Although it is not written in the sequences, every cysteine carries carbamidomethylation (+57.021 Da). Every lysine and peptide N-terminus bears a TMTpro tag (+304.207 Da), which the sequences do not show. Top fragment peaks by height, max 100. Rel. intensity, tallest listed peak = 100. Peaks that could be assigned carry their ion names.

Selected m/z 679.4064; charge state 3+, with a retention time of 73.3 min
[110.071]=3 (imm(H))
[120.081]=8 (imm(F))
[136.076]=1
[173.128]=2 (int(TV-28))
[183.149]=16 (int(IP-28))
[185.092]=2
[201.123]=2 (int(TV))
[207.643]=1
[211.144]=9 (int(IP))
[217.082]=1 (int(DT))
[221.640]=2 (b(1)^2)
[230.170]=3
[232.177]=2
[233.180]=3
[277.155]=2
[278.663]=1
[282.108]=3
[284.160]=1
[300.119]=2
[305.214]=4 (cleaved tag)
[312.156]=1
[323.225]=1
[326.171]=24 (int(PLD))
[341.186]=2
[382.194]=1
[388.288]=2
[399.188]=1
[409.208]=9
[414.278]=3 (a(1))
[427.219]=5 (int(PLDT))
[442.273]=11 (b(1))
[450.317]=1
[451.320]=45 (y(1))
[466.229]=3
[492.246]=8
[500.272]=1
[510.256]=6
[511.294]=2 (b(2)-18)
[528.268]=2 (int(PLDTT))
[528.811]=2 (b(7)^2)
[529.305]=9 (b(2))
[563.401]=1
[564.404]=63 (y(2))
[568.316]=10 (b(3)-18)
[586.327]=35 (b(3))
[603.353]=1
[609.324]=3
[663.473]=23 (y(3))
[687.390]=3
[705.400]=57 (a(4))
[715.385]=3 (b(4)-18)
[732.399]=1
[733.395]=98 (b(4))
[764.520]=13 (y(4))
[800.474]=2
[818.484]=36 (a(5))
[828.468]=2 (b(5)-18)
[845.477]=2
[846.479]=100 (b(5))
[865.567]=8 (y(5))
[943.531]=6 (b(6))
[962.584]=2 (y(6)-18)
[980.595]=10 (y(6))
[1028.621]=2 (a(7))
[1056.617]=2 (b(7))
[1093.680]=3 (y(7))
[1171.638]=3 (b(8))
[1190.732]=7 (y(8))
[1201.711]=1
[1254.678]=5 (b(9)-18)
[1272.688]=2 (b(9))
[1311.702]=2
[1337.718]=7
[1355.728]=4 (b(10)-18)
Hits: {"HSGFIPLDTTVLK": "99%"}
Modified residues: only the fixed ones
Share of listed intensity explained: 88%
Cleavages seen: 12 of 12
Species: Rattus norvegicus
Neutral mass: 2035.197 Da
Specificity: one end was not made by the enzyme
Residues the ladder does not order: none

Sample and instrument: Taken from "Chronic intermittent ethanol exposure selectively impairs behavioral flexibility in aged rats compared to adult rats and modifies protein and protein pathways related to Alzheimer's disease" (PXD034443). The sample was sourced from Rattus norvegicus. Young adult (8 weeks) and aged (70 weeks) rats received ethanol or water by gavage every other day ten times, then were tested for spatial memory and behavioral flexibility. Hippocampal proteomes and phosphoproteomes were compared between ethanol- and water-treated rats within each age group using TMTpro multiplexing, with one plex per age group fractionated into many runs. Sample conditions: material: hippocampus; time: aged (70 weeks old at start); tmt mix: ethanol gavage and water gavage rats; fraction: 12. Enzyme used for proteolysis: trypsin. The spectra were recorded on Q Exactive HF.